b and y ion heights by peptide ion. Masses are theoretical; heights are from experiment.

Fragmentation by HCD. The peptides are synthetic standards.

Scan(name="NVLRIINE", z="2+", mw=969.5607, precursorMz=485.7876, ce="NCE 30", peaks={148.060: (21, "y1"), 214.119: (41, "b2"), 242.156: (2, "b4^2"), 262.103: (40, "y2"), 298.698: (3, "b5^2"), 327.203: (4, "b3"), 355.240: (2, "b6^2"), 375.187: (3, "y3"), 412.261: (2, "b7^2"), 428.766: (2, "y7^2"), 483.304: (7, "b4"), 488.271: (1, "y4"), 596.388: (13, "b5"), 644.373: (16, "y5"), 709.472: (39, "b6"), 757.457: (100, "y6"), 823.515: (15, "b7"), 856.525: (3, "y7")})

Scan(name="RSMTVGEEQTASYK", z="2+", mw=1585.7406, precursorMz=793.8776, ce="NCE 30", peaks={147.113: (75, "y1"), 310.176: (75, "y2"), 397.208: (100, "y3"), 468.245: (25, "y4"), 560.259: (25, "b10^2"), 569.293: (50, "y5"), 575.297: (50, "b5"), 761.361: (50, "b7"), 890.404: (50, "b8"), 1018.462: (50, "b9"), 1119.510: (25, "b10"), 1190.547: (75, "b11"), 1277.579: (50, "b12"), 1440.642: (25, "b13")})

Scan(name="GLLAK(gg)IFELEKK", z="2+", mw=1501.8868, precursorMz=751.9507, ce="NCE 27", peaks={147.113: (16, "y1"), 171.113: (12, "b2"), 275.208: (31, "y2"), 284.197: (34, "b3"), 355.234: (11, "b4"), 404.250: (8, "y3"), 517.334: (17, "y4"), 574.837: (20, "y8^2"), 597.372: (31, "b5"), 610.356: (63, "y9^2"), 646.377: (19, "y5"), 666.898: (100, "y10^2"), 710.456: (25, "b6"), 723.440: (18, "y11^2"), 793.445: (48, "y6"), 857.524: (13, "b7"), 906.529: (63, "y7"), 986.567: (16, "b8"), 1099.651: (12, "b9"), 1148.667: (40, "y8"), 1219.704: (41, "y9"), 1228.694: (24, "b10"), 1332.789: (9, "y10"), 1356.789: (6, "b11")})

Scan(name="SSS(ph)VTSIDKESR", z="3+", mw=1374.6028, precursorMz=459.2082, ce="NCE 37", peaks={175.071: (26, "b2"), 175.119: (90, "y1"), 260.148: (9, "y4^2"), 262.151: (75, "y2"), 317.661: (7, "y5^2"), 374.203: (9, "y6^2"), 391.194: (43, "y3"), 417.719: (17, "y7^2"), 468.243: (31, "y8^2"), 519.289: (81, "y4"), 634.315: (100, "y5"), 747.400: (26, "y6"), 834.432: (44, "y7"), 935.479: (33, "y8")})

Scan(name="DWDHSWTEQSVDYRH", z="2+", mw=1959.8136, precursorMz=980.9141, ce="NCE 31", peaks={156.077: (22, "y1"), 302.114: (5, "b2"), 312.178: (7, "y2"), 417.140: (3, "b3"), 475.241: (100, "y3"), 554.199: (33, "b4"), 590.268: (16, "y4"), 641.231: (40, "b5"), 689.337: (8, "y5"), 704.318: (11, "y11^2"), 772.847: (42, "y12^2"), 776.369: (17, "y6"), 827.311: (9, "b6"), 830.361: (14, "y13^2"), 903.379: (21, "b14^2"), 904.427: (17, "y7"), 923.401: (14, "y14^2"), 928.358: (7, "b7"), 1033.470: (19, "y8"), 1057.401: (5, "b8"), 1134.517: (39, "y9"), 1185.460: (6, "b9"), 1272.492: (2, "b10"), 1320.597: (39, "y10"), 1371.560: (4, "b11"), 1407.629: (42, "y11"), 1486.587: (12, "b12"), 1544.688: (4, "y12"), 1659.715: (2, "y13")})

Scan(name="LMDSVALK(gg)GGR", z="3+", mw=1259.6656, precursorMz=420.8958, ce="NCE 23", peaks={175.119: (6, "y1"), 232.140: (6, "y2"), 245.132: (30, "b2"), 266.154: (22, "y4^2"), 289.162: (100, "y3"), 322.696: (41, "y5^2"), 358.214: (29, "y6^2"), 360.159: (7, "b3"), 407.748: (20, "y7^2"), 447.191: (6, "b4"), 451.264: (15, "y8^2"), 508.778: (92, "y9^2"), 531.300: (77, "y4"), 546.259: (10, "b5"), 574.298: (70, "y10^2"), 617.296: (17, "b6"), 644.384: (53, "y5"), 715.421: (75, "y6"), 730.380: (4, "b7"), 814.489: (7, "y7"), 901.521: (7, "y8"), 1016.548: (3, "y9")})

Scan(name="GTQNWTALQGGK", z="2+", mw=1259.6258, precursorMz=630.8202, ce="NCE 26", peaks={147.113: (5, "y1"), 159.076: (7, "b2"), 204.134: (6, "y2"), 261.156: (41, "y3"), 287.135: (5, "b3"), 389.214: (23, "y4"), 401.178: (12, "b4"), 430.735: (1, "y8^2"), 502.298: (23, "y5"), 551.786: (18, "y10^2"), 573.336: (42, "y6"), 587.257: (15, "b5"), 602.309: (2, "y11^2"), 674.383: (100, "y7"), 688.305: (2, "b6"), 759.342: (2, "b7"), 860.462: (43, "y8"), 872.426: (3, "b8"), 974.505: (55, "y9"), 1000.485: (2, "b9"), 1102.564: (8, "y10"), 1114.528: (1, "b11")})

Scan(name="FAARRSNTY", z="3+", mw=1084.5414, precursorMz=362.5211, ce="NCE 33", peaks={182.081: (28, "y1"), 219.113: (8, "b2"), 283.129: (7, "y2"), 301.680: (4, "b5^2"), 345.196: (4, "b6^2"), 402.217: (34, "b7^2"), 434.225: (19, "y7^2"), 452.741: (5, "b8^2"), 469.744: (100, "y8^2")})